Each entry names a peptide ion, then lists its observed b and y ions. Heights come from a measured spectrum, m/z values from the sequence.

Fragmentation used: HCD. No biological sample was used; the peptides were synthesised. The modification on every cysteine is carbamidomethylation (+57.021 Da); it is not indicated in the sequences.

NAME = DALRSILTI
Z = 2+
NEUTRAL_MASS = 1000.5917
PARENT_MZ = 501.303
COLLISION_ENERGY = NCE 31
m/z:132.10; ab:39.99; assignment:y1,
m/z:187.07; ab:5.00; assignment:b2,
m/z:233.15; ab:60.01; assignment:y2,
m/z:328.69; ab:2.00; assignment:b6^2,
m/z:435.76; ab:7.00; assignment:b8^2,
m/z:456.26; ab:7.00; assignment:b4,
m/z:543.29; ab:13.00; assignment:b5,
m/z:656.37; ab:58.98; assignment:b6,
m/z:702.45; ab:4.00; assignment:y6,
m/z:769.46; ab:100.00; assignment:b7,
m/z:815.53; ab:7.00; assignment:y7,
m/z:870.50; ab:39.99; assignment:b8

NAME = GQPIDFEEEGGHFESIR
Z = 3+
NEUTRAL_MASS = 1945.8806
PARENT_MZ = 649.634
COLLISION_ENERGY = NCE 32
m/z:175.12; ab:20.00; assignment:y1,
m/z:186.09; ab:68.99; assignment:b2,
m/z:283.14; ab:6.00; assignment:b3,
m/z:288.20; ab:4.00; assignment:y2,
m/z:326.18; ab:52.00; assignment:y5^2,
m/z:375.24; ab:20.00; assignment:y3,
m/z:394.71; ab:8.00; assignment:y6^2,
m/z:423.22; ab:3.00; assignment:y7^2,
m/z:451.73; ab:15.00; assignment:y8^2,
m/z:504.28; ab:18.99; assignment:y4,
m/z:516.25; ab:8.00; assignment:y9^2,
m/z:580.77; ab:14.00; assignment:y10^2,
m/z:645.29; ab:21.00; assignment:y11^2,
m/z:651.35; ab:32.01; assignment:y5,
m/z:718.83; ab:37.99; assignment:y12^2,
m/z:776.34; ab:100.00; assignment:y13^2,
m/z:788.40; ab:13.00; assignment:y6,
m/z:832.88; ab:33.01; assignment:y14^2,
m/z:845.43; ab:14.00; assignment:y7,
m/z:881.41; ab:58.98; assignment:y15^2,
m/z:902.45; ab:47.00; assignment:y8,
m/z:1031.49; ab:30.00; assignment:y9,
m/z:1160.53; ab:28.00; assignment:y10,
m/z:1289.58; ab:16.00; assignment:y11,
m/z:1436.64; ab:9.00; assignment:y12,
m/z:1551.67; ab:17.00; assignment:y13

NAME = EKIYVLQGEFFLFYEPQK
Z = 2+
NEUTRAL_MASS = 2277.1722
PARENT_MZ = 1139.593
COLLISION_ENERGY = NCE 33
m/z:147.11; ab:2.00; assignment:y1,
m/z:258.14; ab:26.00; assignment:b2,
m/z:275.17; ab:7.00; assignment:y2,
m/z:371.23; ab:39.99; assignment:b3,
m/z:372.22; ab:100.00; assignment:y3,
m/z:501.27; ab:11.00; assignment:y4,
m/z:534.29; ab:16.00; assignment:b4,
m/z:633.36; ab:16.00; assignment:b5,
m/z:664.33; ab:17.00; assignment:y5,
m/z:746.44; ab:10.00; assignment:b6,
m/z:811.40; ab:26.00; assignment:y6,
m/z:874.50; ab:3.00; assignment:b7,
m/z:924.48; ab:9.00; assignment:y7,
m/z:1071.55; ab:5.00; assignment:y8,
m/z:1218.62; ab:8.00; assignment:y9,
m/z:1347.66; ab:2.00; assignment:y10,
m/z:1404.68; ab:25.00; assignment:y11,
m/z:1532.74; ab:10.00; assignment:y12,
m/z:1645.83; ab:7.00; assignment:y13

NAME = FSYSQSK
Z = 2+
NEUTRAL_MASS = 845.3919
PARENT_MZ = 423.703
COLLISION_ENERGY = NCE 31
m/z:147.11; ab:7.00; assignment:y1,
m/z:234.14; ab:41.99; assignment:y2,
m/z:235.11; ab:22.00; assignment:b2,
m/z:362.20; ab:16.00; assignment:y3,
m/z:449.24; ab:71.00; assignment:y4,
m/z:612.30; ab:75.98; assignment:y5,
m/z:699.33; ab:100.00; assignment:y6

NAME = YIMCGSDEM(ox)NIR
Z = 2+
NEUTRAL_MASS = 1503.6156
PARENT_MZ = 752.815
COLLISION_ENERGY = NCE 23
m/z:175.12; ab:7.00; assignment:y1,
m/z:277.15; ab:50.00; assignment:b2,
m/z:288.20; ab:2.00; assignment:y2,
m/z:402.25; ab:3.00; assignment:y3,
m/z:408.20; ab:12.00; assignment:b3,
m/z:549.22; ab:16.00; assignment:y9^2,
m/z:568.23; ab:8.00; assignment:b4,
m/z:614.74; ab:100.00; assignment:y10^2,
m/z:625.25; ab:2.00; assignment:b5,
m/z:671.28; ab:5.00; assignment:y11^2,
m/z:678.32; ab:6.00; assignment:y5,
m/z:712.28; ab:2.00; assignment:b6,
m/z:793.35; ab:9.00; assignment:y6,
m/z:827.31; ab:2.00; assignment:b7,
m/z:880.38; ab:10.00; assignment:y7,
m/z:937.40; ab:42.99; assignment:y8,
m/z:1097.44; ab:40.99; assignment:y9,
m/z:1228.48; ab:43.99; assignment:y10,
m/z:1330.51; ab:3.00; assignment:b11

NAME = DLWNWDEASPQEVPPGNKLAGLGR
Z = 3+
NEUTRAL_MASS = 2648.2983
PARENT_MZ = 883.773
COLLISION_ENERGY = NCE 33
m/z:175.12; ab:3.00; assignment:y1,
m/z:229.12; ab:4.00; assignment:b2,
m/z:232.14; ab:2.00; assignment:y2,
m/z:402.25; ab:5.00; assignment:y4,
m/z:415.20; ab:5.00; assignment:b3,
m/z:473.28; ab:7.00; assignment:y5,
m/z:491.79; ab:13.00; assignment:y10^2,
m/z:529.24; ab:4.00; assignment:b4,
m/z:540.32; ab:52.00; assignment:y11^2,
m/z:586.37; ab:6.00; assignment:y6,
m/z:589.85; ab:1.00; assignment:y12^2,
m/z:714.46; ab:3.00; assignment:y7,
m/z:715.32; ab:2.00; assignment:b5,
m/z:766.93; ab:6.00; assignment:y15^2,
m/z:828.51; ab:1.00; assignment:y8,
m/z:845.97; ab:1.00; assignment:y17^2,
m/z:885.53; ab:6.00; assignment:y9,
m/z:968.00; ab:1.00; assignment:y19^2,
m/z:982.58; ab:16.00; assignment:y10,
m/z:1061.04; ab:1.00; assignment:y20^2,
m/z:1079.63; ab:100.00; assignment:y11,
m/z:1178.70; ab:8.00; assignment:y12,
m/z:1307.74; ab:4.00; assignment:y13,
m/z:1435.80; ab:1.00; assignment:y14,
m/z:1532.85; ab:7.00; assignment:y15,
m/z:1619.89; ab:2.00; assignment:y16

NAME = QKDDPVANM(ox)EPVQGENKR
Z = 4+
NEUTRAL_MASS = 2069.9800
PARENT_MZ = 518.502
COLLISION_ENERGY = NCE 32
m/z:175.12; ab:23.00; assignment:y1,
m/z:209.13; ab:5.00; assignment:y3^2,
m/z:244.11; ab:6.00; assignment:b4^2,
m/z:292.64; ab:22.00; assignment:b5^2,
m/z:302.16; ab:4.00; assignment:y5^2,
m/z:303.21; ab:6.00; assignment:y2,
m/z:342.17; ab:6.00; assignment:b6^2,
m/z:366.19; ab:10.00; assignment:y6^2,
m/z:401.86; ab:5.00; assignment:y10^3,
m/z:415.73; ab:11.00; assignment:y7^2,
m/z:417.26; ab:18.01; assignment:y3,
m/z:439.88; ab:9.00; assignment:y11^3,
m/z:464.25; ab:100.00; assignment:y8^2,
m/z:487.21; ab:25.00; assignment:b4,
m/z:528.78; ab:24.00; assignment:y9^2,
m/z:546.30; ab:14.00; assignment:y4,
m/z:584.27; ab:37.01; assignment:b5,
m/z:602.29; ab:48.00; assignment:y10^2,
m/z:603.32; ab:58.98; assignment:y5,
m/z:659.31; ab:62.01; assignment:y11^2,
m/z:683.34; ab:15.00; assignment:b6,
m/z:694.83; ab:93.02; assignment:y12^2,
m/z:731.38; ab:49.00; assignment:y6,
m/z:744.37; ab:3.00; assignment:y13^2,
m/z:754.37; ab:8.00; assignment:b7,
m/z:830.45; ab:11.00; assignment:y7,
m/z:868.42; ab:4.00; assignment:b8,
m/z:927.50; ab:87.01; assignment:y8,
m/z:1056.54; ab:16.00; assignment:y9

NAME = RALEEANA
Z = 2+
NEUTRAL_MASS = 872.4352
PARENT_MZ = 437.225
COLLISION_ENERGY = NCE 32
m/z:204.10; ab:8.00; assignment:y2,
m/z:228.15; ab:4.00; assignment:b2,
m/z:341.23; ab:21.00; assignment:b3,
m/z:470.27; ab:46.00; assignment:b4,
m/z:599.31; ab:100.00; assignment:b5,
m/z:670.35; ab:39.99; assignment:b6,
m/z:784.39; ab:12.00; assignment:b7

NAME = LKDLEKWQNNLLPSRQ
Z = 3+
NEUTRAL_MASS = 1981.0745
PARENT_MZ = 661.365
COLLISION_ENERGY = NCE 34
m/z:147.08; ab:3.00; assignment:y1,
m/z:242.19; ab:8.00; assignment:b2,
m/z:244.13; ab:8.00; assignment:y4^2,
m/z:303.18; ab:2.00; assignment:y2,
m/z:357.21; ab:7.00; assignment:b3,
m/z:390.21; ab:4.00; assignment:y3,
m/z:487.26; ab:100.00; assignment:y4,
m/z:578.31; ab:2.00; assignment:b9^2,
m/z:599.34; ab:3.00; assignment:b5,
m/z:600.35; ab:34.01; assignment:y5,
m/z:635.33; ab:4.00; assignment:b10^2,
m/z:691.88; ab:2.00; assignment:b11^2,
m/z:692.38; ab:6.00; assignment:y11^2,
m/z:713.43; ab:10.00; assignment:y6,
m/z:727.43; ab:1.00; assignment:b6,
m/z:756.90; ab:2.00; assignment:y12^2,
m/z:813.44; ab:2.00; assignment:y13^2,
m/z:827.47; ab:6.00; assignment:y7,
m/z:870.96; ab:6.00; assignment:y14^2,
m/z:913.51; ab:2.00; assignment:b7,
m/z:941.52; ab:8.00; assignment:y8,
m/z:1069.57; ab:6.00; assignment:y9,
m/z:1255.65; ab:8.00; assignment:y10,
m/z:1383.75; ab:1.00; assignment:y11